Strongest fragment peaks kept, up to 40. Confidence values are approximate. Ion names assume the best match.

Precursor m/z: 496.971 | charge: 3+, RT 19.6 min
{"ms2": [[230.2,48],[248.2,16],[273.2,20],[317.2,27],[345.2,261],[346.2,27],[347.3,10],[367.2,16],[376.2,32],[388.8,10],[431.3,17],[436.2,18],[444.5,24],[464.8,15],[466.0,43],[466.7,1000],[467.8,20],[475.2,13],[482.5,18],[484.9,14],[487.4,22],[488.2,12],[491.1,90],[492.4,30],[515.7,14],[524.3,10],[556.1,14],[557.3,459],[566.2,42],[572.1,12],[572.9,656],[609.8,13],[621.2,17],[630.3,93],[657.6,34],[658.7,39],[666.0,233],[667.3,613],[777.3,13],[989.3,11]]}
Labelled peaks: {"y4^2": 466.7, "y6^2": 572.9, "b3 or b6^2": 557.3, "b1": 345.2, "prec-18^3": 491.1, "y1": 376.2, "a1": 317.2}
Likeliest peptide: [TMT6plex]-DPDAQK[TMT6plex]K[TMT6plex]
Certainty: 0.99
Alternatives: none
Modifications: a TMT 6/10/11-plex tag on the N-terminus, a TMT 6/10/11-plex tag on K6 and a TMT 6/10/11-plex tag on K7 | Formula: C57[13C]12H116N13[15N]3O19 | Cleavages seen: 3 of 6 | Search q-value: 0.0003 | Order taken from the database: P2-D3, A4-K6

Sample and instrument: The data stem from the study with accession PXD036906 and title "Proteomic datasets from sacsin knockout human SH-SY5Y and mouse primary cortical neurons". Sample: Mus musculus. The proteins were cleaved with trypsin. Fragmentation was carried out by CID. Fragments were measured at unit resolution, so match them within 0.5 m/z.